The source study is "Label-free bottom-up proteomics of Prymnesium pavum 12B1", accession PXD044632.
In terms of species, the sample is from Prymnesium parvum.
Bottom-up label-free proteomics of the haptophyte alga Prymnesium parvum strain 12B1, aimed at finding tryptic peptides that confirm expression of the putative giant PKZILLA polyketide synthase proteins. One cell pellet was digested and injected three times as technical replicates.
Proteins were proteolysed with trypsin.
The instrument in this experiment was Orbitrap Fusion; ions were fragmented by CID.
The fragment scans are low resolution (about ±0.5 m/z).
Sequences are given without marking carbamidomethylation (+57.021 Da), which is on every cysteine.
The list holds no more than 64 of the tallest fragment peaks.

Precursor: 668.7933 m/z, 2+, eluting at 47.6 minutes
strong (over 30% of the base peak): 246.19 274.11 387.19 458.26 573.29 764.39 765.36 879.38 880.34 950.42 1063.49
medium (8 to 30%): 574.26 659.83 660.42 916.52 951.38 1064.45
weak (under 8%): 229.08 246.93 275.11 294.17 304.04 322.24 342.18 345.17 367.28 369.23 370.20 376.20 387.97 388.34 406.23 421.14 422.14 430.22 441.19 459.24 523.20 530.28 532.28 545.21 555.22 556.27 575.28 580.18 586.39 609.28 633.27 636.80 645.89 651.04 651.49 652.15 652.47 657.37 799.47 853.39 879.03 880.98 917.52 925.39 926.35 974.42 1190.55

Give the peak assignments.
y4	523.20
y5	580.18
y7	764.39
y8	879.38
y9	950.42
y10	1063.49
y10++	532.28
b2	274.11
b3	387.19
b4	458.26
b5	573.29
b9	974.42
b11	1190.55
y3-H2O	345.17
b3-H2O	369.23
b5-H2O	555.22
a2	246.19
a4	430.22
a5	545.21
p-H2O++	659.83
b4 isotope	459.24
b5 isotope	574.26
y7 isotope	765.36
y8 isotope	880.34
y9 isotope	951.38
y10 isotope	1064.45

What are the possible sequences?
- CLLADPSGCSEK	0.99